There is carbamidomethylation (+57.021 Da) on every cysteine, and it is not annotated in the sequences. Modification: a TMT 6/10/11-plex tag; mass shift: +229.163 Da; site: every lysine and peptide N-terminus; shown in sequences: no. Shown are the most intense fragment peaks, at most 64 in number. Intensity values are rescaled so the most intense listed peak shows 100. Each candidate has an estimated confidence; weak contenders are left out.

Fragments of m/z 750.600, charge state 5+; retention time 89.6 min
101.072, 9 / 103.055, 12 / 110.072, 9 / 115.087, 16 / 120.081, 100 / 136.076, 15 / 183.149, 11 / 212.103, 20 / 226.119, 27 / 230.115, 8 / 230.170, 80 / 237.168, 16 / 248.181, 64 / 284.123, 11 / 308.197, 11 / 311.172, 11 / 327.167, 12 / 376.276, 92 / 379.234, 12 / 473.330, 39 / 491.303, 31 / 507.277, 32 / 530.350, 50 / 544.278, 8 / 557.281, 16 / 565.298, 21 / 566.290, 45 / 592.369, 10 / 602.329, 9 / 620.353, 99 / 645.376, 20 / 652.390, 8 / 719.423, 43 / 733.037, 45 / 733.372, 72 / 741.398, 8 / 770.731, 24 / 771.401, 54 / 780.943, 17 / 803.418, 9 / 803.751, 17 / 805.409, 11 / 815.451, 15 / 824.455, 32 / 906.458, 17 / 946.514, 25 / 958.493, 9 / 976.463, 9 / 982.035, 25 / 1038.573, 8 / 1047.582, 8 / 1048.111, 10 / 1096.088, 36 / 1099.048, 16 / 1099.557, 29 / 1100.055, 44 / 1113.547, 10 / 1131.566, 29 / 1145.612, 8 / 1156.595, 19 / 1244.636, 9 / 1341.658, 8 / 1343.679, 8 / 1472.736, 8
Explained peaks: y1 +K at 376.276; y2 +P at 473.330; y2++ at 237.168; y3 +G at 530.350; y4 +D at 645.376; y5 +C at 805.409; y6 +T at 906.458; y8 +PQ at 1131.566; y8++ at 566.290; b2 +YN at 507.277; b3 +I at 620.353; b4 +V at 719.423; b9++ at 780.943; b10++ +S at 824.455; b12++ +PF at 946.514; b13++ +A at 982.035; b14++ +L at 1038.573; b15++ +D at 1096.088; b16++ +V at 1145.612; y8-H2O at 1113.547; y8-H2O++ at 557.281; y12-NH3++ at 771.401; b10-H2O++ at 815.451; a3 at 592.369; int. QT-H2O at 212.103; int. PQ at 226.119; int. QT at 230.115; int. PQT at 327.167; int. PFALD at 544.278; immonium Q at 101.072; immonium F at 120.081; immonium Y at 136.076; whole tag at 230.170
Peptide: YNIVPEKEESPFALDVQTVPQTCDGPK 0.99
Elemental formula: C159[13C]12H269N36[15N]3O52S; Monoisotopic mass: 3747.9638 Da; Explained intensity: 64%; Protein match: Alpha-2-macroglobulin (A2M, A0ABI7YCN6); Residues: 1320-1346; Residues whose order the peaks leave open: Y1-N2, P5-E9, P11-F12, Q17-V19, P20-Q21

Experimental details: Sample from Felis catus. Experimental condition: material: serum. The protease here was trypsin. Data were collected on Q Exactive.